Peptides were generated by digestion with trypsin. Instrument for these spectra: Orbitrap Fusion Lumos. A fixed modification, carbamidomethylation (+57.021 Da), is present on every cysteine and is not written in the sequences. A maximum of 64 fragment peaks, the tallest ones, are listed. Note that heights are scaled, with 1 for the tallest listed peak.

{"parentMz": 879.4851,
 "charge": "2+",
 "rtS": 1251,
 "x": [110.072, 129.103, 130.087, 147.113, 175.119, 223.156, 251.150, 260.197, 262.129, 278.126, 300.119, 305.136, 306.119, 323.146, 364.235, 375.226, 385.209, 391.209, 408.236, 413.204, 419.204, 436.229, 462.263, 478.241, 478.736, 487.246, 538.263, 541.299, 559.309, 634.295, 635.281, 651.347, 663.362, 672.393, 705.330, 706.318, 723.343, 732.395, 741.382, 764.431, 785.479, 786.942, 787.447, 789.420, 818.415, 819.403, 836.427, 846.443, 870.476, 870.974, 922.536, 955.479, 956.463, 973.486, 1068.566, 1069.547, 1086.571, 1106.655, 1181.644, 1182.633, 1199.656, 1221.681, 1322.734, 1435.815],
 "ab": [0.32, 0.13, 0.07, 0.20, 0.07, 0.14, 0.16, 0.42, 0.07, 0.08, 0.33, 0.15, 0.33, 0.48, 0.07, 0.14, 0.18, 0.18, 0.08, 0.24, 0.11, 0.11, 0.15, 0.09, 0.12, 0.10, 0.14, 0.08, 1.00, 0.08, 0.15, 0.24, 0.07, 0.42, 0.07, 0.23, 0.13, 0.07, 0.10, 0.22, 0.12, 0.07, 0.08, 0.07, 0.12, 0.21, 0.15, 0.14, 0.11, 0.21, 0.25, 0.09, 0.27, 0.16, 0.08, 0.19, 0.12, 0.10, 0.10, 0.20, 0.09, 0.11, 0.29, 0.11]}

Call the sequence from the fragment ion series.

The precursor m/z of 879.4851 at charge 2+ translates to a neutral mass of 1756.956 Da.

The y series is read from the C-terminus and starts from water plus a proton (19.018):
y1 147.113: +128.095 = K
y2 260.197: +113.084 = L/I
y3 375.226: +115.029 = D
y5 559.309: +184.083 = possibly P + S
y6 672.393: +113.084 = L/I
y7 785.479: +113.086 = L/I
y8 922.536: +137.057 = H
y10 1106.655: +184.119 = possibly A + L/I
y11 1221.681: +115.026 = D
y12 1322.734: +101.053 = T
y13 1435.815: +113.081 = L/I
From the last y ion to the whole peptide (MH+): 322.15 = unidentified residues

b ladder (N-terminus first), start = proton (1.007):
b 323.146: +322.139 = unidentified residues
b 436.229: +113.083 = L/I
b 723.343: +287.114 = possibly T + W
b 836.427: +113.084 = L/I
b 973.486: +137.059 = H
b 1086.571: +113.085 = L/I
b 1199.656: +113.085 = L/I

Given the precursor mass, the b ion at 723.343 and the y ion at 1106.655 break bonds that are 71.03 apart: A

These singly charged ions give only part of the sequence: [gap 322.139]LTDALHLL[gap 184.083]DLK. Mass does not tell L from I, so L stands for either.

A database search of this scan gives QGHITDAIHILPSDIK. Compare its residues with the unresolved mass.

322.139: QGH, 322.139 by calculation
184.083: PS, 184.085 by calculation
Peptide mass: 1756.947 Da (calculated).

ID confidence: 99%
Identified fragments:
110.07 → immonium H
129.10 → y1-H2O
130.09 → y1-NH3
147.11 → y1
223.16 → int(HI-CO)
251.15 → int(HI)
260.20 → y2
300.12 → int(PSD)
305.14 → b3-H2O
306.12 → b3-NH3
323.15 → b3
364.24 → int(IHI)
375.23 → y3
408.24 → a4
413.20 → int(LPSD)
419.20 → b4-NH3
436.23 → b4
478.24 → b9-H2O++
478.74 → b9-NH3++
487.25 → b9++
541.30 → y5-H2O
559.31 → y5
634.30 → b6-H2O
635.28 → b6-NH3
672.39 → y6
705.33 → b7-H2O
706.32 → b7-NH3
723.34 → b7
785.48 → y7
786.94 → y14++
787.45 → y14++ isotope
818.42 → b8-H2O
819.40 → b8-NH3
836.43 → b8
870.48 → parent-H2O++
870.97 → parent-NH3++
922.54 → y8
955.48 → b9-H2O
956.46 → b9-NH3
973.49 → b9
1068.57 → b10-H2O
1069.55 → b10-NH3
1086.57 → b10
1106.66 → y10
1181.64 → b11-H2O
1182.63 → b11-NH3
1199.66 → b11
1221.68 → y11
1322.73 → y12
1435.82 → y13